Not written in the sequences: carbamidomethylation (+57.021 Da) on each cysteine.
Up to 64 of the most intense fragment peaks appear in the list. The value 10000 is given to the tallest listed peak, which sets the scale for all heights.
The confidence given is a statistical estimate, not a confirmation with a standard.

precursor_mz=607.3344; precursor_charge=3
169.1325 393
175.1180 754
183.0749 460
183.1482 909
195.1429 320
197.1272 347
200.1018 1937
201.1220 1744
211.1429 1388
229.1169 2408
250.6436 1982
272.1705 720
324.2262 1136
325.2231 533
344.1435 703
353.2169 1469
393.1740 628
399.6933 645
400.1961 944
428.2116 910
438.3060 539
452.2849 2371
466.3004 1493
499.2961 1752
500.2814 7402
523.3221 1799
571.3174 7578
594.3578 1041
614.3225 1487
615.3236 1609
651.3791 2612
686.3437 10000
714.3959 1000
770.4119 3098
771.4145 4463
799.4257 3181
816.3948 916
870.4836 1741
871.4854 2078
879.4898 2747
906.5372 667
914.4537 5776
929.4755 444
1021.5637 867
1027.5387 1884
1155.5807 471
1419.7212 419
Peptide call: AAPLLQAQIDIDAPVER [99%]
Modifications: none
Calculated monoisotopic mass: 1818.9840 Da
Backbone bonds with an ion: 10 of 16
Organism: Mycolicibacterium smegmatis
Measured neutral mass: 1818.981 Da
Ions assigned:
169.1325 393 int(PV-CO)
175.1180 754 y1
183.0749 460 unassigned
183.1482 909 int(PL-CO)
195.1429 320 unassigned
197.1272 347 int(PV)
200.1018 1937 int(QA)
201.1220 1744 int(ID-CO)
211.1429 1388 int(PL)
229.1169 2408 int(ID)
250.6436 1982 y4^2
272.1705 720 unassigned
324.2262 1136 int(PLL)
325.2231 533 a4
344.1435 703 int(DID)
353.2169 1469 b4
393.1740 628 unassigned
399.6933 645 unassigned
400.1961 944 unassigned
428.2116 910 int(AQID)
438.3060 539 a5
452.2849 2371 int(PLLQ)
466.3004 1493 b5
499.2961 1752 unassigned
500.2814 7402 y4
523.3221 1799 int(PLLQA)
571.3174 7578 y5
594.3578 1041 b6
614.3225 1487 unassigned
615.3236 1609 unassigned
651.3791 2612 int(PLLQAQ)
686.3437 10000 y6
714.3959 1000 unassigned
770.4119 3098 unassigned
771.4145 4463 unassigned
799.4257 3181 y7
816.3948 916 unassigned
870.4836 1741 unassigned
871.4854 2078 unassigned
879.4898 2747 unassigned
906.5372 667 b9
914.4537 5776 y8
929.4755 444 unassigned
1021.5637 867 b10
1027.5387 1884 y9
1155.5807 471 unassigned
1419.7212 419 unassigned

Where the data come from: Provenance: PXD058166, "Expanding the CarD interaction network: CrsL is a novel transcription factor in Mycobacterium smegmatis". Organism: Mycolicibacterium smegmatis. enzyme=trypsin. Peptides were fragmented with HCD and the spectra were recorded on Orbitrap Fusion Lumos.